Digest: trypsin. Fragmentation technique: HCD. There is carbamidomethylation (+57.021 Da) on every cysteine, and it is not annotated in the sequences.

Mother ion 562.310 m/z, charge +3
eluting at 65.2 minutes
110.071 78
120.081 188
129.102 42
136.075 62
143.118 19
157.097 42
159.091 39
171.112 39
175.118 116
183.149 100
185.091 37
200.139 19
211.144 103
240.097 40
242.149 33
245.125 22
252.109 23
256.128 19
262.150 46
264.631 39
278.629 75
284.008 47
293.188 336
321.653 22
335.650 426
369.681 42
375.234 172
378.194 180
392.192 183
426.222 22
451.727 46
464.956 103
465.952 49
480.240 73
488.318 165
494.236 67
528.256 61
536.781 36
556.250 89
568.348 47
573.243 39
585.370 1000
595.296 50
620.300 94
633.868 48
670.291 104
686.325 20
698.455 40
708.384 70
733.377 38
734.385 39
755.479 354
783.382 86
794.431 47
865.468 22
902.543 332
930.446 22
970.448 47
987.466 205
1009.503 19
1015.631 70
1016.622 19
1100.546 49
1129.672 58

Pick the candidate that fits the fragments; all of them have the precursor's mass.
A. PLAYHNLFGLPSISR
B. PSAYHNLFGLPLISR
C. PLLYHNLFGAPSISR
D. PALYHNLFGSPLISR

The answer is PSAYHNLFGLPLISR, option B. Match counts for b and y ions: 5 for A, 25 for B, 5 for C and 8 for D.

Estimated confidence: 99%
Fragment matches: 110.071 [immonium H]; 120.081 [immonium F]; 136.075 [immonium Y]; 143.118 [int. GL-CO]; 157.097 [a2]; 171.112 [int. GL]; 175.118 [y1]; 183.149 [int. LP-CO]; 185.091 [b2]; 211.144 [int. LP]; 245.125 [y2-NH3]; 252.109 [int. HN]; 256.128 [b3]; 262.150 [y2]; 278.629 [b5++]; 293.188 [y5++]; 335.650 [b6++]; 375.234 [y3]; 392.192 [b7++]; 488.318 [y4]; 494.236 [b9++]; 528.256 [a5]; 556.250 [b5]; 568.348 [y5-NH3]; 585.370 [y5]; 633.868 [y11++]; 670.291 [b6]; 698.455 [y6]; 755.479 [y7]; 783.382 [b7]; 794.431 [y14++]; 902.543 [y8]; 930.446 [b8]; 970.448 [b9-NH3]; 987.466 [b9]; 1015.631 [y9]; 1100.546 [b10]; 1129.672 [y10]